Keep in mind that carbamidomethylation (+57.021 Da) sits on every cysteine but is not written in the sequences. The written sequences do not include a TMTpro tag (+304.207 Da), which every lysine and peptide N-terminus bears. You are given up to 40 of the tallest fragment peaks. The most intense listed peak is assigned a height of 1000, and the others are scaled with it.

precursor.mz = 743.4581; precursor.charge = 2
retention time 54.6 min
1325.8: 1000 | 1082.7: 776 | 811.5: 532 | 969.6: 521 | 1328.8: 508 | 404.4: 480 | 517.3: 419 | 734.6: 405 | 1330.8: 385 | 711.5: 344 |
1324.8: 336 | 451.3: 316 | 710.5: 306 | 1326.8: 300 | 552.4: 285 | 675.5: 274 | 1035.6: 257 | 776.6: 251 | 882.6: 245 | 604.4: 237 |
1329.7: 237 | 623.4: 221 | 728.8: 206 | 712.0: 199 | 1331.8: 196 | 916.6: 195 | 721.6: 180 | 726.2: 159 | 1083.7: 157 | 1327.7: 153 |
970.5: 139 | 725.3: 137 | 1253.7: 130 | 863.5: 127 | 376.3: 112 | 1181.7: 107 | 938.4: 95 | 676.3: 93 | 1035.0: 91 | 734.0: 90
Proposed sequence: VLSATSATK 99%
Modifications: only the fixed ones; Theoretical neutral mass: 1484.9059 Da; Precursor mass error: -2.9 ppm; Explained intensity: 57%; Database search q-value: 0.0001; Species: Homo sapiens; Neutral mass: 1484.902 Da; Order not shown by the fragments: none
Peak labels:
1325.8: 1000 = ? | 1082.7: 776 = y8 | 811.5: 532 = y5 | 969.6: 521 = y7 | 1328.8: 508 = ? | 404.4: 480 = b1 | 517.3: 419 = b2 | 734.6: 405 = prec-H2O++ | 1330.8: 385 = ? | 711.5: 344 = ? |
1324.8: 336 = ? | 451.3: 316 = y1 | 710.5: 306 = y4 | 1326.8: 300 = ? | 552.4: 285 = y2 | 675.5: 274 = b4 | 1035.6: 257 = b8 | 776.6: 251 = b5 | 882.6: 245 = y6 | 604.4: 237 = b3 |
1329.7: 237 = ? | 623.4: 221 = y3 | 728.8: 206 = ? | 712.0: 199 = ? | 1331.8: 196 = ? | 916.6: 195 = b7-H2O | 721.6: 180 = ? | 726.2: 159 = ? | 1083.7: 157 = y8 isotope | 1327.7: 153 = ? |
970.5: 139 = y7 isotope | 725.3: 137 = ? | 1253.7: 130 = ? | 863.5: 127 = b6 | 376.3: 112 = a1 | 1181.7: 107 = ? | 938.4: 95 = ? | 676.3: 93 = b4 isotope | 1035.0: 91 = ? | 734.0: 90 = ?

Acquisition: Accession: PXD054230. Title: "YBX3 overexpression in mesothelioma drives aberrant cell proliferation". The sample was obtained from Homo sapiens. The study examines changes in RNA-binding proteins in malignant pleural mesothelioma using orthogonal organic phase separation (OOPS). Interfaces (RNA-bound proteins) and inputs (total proteome) of three patient-derived mesothelioma cell lines and healthy primary control cells grown under standard conditions were TMT-multiplexed and analysed, with each deposited result covering all cell lines. Conditions of this sample: material: cultured cells; mixed conditions: mesothelioma patient-derived cell lines 7T, 8T, 13T and healthy primary control cells. Enzyme used for proteolysis: trypsin. Recorded with CID fragmentation (instrument: Orbitrap Fusion Lumos). Fragment m/z values are accurate only to about 0.5.